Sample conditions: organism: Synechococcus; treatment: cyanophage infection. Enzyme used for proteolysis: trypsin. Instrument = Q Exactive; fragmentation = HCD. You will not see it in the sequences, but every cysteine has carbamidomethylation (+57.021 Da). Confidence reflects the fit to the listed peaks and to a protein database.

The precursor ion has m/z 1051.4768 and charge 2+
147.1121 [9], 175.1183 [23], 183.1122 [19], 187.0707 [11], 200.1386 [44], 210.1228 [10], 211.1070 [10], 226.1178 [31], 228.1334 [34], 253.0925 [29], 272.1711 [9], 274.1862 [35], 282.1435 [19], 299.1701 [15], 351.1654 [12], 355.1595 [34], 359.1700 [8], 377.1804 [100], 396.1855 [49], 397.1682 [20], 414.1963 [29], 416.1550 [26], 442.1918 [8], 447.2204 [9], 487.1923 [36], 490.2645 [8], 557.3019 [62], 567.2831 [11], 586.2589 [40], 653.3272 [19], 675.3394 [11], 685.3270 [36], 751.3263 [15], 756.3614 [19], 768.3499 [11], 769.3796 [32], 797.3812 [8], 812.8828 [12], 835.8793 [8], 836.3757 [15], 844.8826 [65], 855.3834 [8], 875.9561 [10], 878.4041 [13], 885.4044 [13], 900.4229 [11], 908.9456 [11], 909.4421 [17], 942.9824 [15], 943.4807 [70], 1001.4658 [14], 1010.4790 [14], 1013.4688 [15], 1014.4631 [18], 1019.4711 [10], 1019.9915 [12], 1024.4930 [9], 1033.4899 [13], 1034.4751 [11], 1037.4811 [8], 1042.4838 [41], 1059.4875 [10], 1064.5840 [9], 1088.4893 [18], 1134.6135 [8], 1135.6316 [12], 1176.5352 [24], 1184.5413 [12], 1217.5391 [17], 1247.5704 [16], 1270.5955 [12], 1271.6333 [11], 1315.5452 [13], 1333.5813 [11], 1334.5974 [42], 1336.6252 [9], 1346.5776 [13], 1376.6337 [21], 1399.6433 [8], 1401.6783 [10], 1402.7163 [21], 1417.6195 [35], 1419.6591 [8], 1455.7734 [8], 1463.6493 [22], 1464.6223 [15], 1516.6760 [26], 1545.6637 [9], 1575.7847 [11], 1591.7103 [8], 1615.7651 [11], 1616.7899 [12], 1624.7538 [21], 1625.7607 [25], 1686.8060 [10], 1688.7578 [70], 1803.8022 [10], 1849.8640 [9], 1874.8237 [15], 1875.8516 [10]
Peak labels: 175.1183 = y1 +R, 274.1862 = y2 +V, 557.3019 = y5 +PAD, 769.3796 = y7 +PD, 900.4229 = y8 +M, 1001.4658 = y9 +T, 1088.4893 = y10 +S, 1217.5391 = y11 +E, 1346.5776 = y12 +E, 1417.6195 = y13 +A, 1516.6760 = y14 +V, 1615.7651 = y15 +V, 1686.8060 = y16 +A, 1849.8640 = y17 +Y, 253.0925 = b2 +DH, 416.1550 = b3 +Y, 487.1923 = b4 +A, 586.2589 = b5 +V, 685.3270 = b6 +V, 756.3614 = b7 +A, 885.4044 = b8 +E, 1014.4631 = b9 +E, 1333.5813 = b12 +STM, 1545.6637 = b14 +PD, 1315.5452 = b12-H2O, 1042.4838 = precursor-H2O^2
First choice: DHYAVVAEESTMPDPADVR
P(correct): 0.99
Elemental formula: C89H136N24O33S
Calculated mass: 2100.9422 Da
Intensity explained: 31%
Bond coverage: 14 of 18
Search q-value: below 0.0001
Residues the ladder does not order: D1-H2, P13-D14, P15-D17